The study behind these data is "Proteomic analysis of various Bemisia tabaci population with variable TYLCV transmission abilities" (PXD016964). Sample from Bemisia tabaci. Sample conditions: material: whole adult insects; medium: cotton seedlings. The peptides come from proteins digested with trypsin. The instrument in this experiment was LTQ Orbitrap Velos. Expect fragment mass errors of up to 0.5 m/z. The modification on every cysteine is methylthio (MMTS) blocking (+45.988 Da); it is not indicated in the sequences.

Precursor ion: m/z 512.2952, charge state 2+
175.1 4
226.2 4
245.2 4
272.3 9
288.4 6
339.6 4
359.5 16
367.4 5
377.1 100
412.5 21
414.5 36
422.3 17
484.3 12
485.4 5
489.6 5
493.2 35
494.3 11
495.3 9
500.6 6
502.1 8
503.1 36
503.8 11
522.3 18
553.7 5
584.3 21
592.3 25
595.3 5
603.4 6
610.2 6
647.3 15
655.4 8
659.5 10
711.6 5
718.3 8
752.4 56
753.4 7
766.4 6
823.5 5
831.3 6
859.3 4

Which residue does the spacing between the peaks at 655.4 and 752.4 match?
Here the gap is 97.0, a match for proline (P) with its residue mass of 97.1.

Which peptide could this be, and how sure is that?
EAAPAAVPAVK (99%)

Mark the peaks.
m/z 377.1: y8²⁺
m/z 752.4: y8
m/z 414.5: y4
m/z 503.1: precursor-H2O²⁺
m/z 493.2: b6-H2O
m/z 592.3: b7-H2O
m/z 584.3: y6
m/z 412.5: y9²⁺
m/z 422.3: b5-H2O
m/z 494.3: b6-H2O+i
m/z 272.3: b3
m/z 655.4: y7
m/z 753.4: y8+i
m/z 610.2: b7
m/z 823.5: y9
m/z 859.3: b10-H2O

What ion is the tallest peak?
What appears at m/z 377.1 is y8²⁺, namely the last 8 residues (PAAVPAVK), charge 2+.

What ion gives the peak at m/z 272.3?
The ion b3 gives the peak at m/z 272.3; it corresponds to the first 3 residues (EAA), charge 1+.

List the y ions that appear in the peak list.
y4, y6, y7, y8 and y9.

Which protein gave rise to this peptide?
Small ribosomal subunit protein uS2 (BEMITA_LOCUS2272, A0A9P0EX93), residues 219 to 229.